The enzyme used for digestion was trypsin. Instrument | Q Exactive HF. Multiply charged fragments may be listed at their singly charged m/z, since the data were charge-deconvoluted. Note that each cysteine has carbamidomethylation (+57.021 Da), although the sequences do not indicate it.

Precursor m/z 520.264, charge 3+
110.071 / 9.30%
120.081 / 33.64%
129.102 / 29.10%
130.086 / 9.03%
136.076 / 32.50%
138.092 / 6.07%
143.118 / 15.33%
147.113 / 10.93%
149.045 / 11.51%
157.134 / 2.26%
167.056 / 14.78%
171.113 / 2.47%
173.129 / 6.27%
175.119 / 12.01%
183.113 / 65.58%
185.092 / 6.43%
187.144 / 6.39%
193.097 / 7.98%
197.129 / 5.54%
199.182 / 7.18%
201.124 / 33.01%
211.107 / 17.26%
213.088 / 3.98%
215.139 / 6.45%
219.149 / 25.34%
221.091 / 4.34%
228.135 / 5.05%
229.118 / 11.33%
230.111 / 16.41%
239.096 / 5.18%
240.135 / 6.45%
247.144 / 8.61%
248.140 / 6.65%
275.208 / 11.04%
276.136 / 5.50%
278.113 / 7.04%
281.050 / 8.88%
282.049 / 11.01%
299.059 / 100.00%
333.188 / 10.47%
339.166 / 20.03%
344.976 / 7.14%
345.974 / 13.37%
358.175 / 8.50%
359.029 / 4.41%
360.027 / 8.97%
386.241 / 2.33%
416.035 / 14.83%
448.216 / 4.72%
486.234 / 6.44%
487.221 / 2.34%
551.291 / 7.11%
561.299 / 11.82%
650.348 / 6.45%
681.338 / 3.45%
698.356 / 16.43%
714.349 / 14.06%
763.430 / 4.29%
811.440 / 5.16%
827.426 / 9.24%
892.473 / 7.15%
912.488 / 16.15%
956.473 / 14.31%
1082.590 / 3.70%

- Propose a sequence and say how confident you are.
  {"EVQFVELYM[+15.9949]EKK": "99%"}

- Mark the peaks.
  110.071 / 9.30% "unknown"
120.081 / 33.64% "imm. F"
129.102 / 29.10% "y1-H2O"
130.086 / 9.03% "y1-NH3"
136.076 / 32.50% "imm. Y"
138.092 / 6.07% "unknown"
143.118 / 15.33% "unknown"
147.113 / 10.93% "y1"
149.045 / 11.51% "unknown"
157.134 / 2.26% "unknown"
167.056 / 14.78% "unknown"
171.113 / 2.47% "unknown"
173.129 / 6.27% "unknown"
175.119 / 12.01% "unknown"
183.113 / 65.58% "unknown"
185.092 / 6.43% "unknown"
187.144 / 6.39% "unknown"
193.097 / 7.98% "unknown"
197.129 / 5.54% "unknown"
199.182 / 7.18% "unknown"
201.124 / 33.01% "a2"
211.107 / 17.26% "b2-H2O"
213.088 / 3.98% "unknown"
215.139 / 6.45% "unknown"
219.149 / 25.34% "unknown"
221.091 / 4.34% "unknown"
228.135 / 5.05% "unknown"
229.118 / 11.33% "b2"
230.111 / 16.41% "unknown"
239.096 / 5.18% "unknown"
240.135 / 6.45% "unknown"
247.144 / 8.61% "unknown"
248.140 / 6.65% "unknown"
275.208 / 11.04% "y2"
276.136 / 5.50% "unknown"
278.113 / 7.04% "unknown"
281.050 / 8.88% "unknown"
282.049 / 11.01% "unknown"
299.059 / 100.00% "unknown"
333.188 / 10.47% "unknown"
339.166 / 20.03% "b3-H2O"
344.976 / 7.14% "unknown"
345.974 / 13.37% "unknown"
358.175 / 8.50% "unknown"
359.029 / 4.41% "unknown"
360.027 / 8.97% "unknown"
386.241 / 2.33% "y3-H2O"
416.035 / 14.83% "unknown"
448.216 / 4.72% "unknown"
486.234 / 6.44% "b4-H2O"
487.221 / 2.34% "b4-NH3"
551.291 / 7.11% "y4"
561.299 / 11.82% "unknown"
650.348 / 6.45% "y5-CH4SO"
681.338 / 3.45% "unknown"
698.356 / 16.43% "unknown"
714.349 / 14.06% "y5"
763.430 / 4.29% "y6-CH4SO"
811.440 / 5.16% "unknown"
827.426 / 9.24% "y6"
892.473 / 7.15% "y7-CH4SO"
912.488 / 16.15% "unknown"
956.473 / 14.31% "y7"
1082.590 / 3.70% "unknown"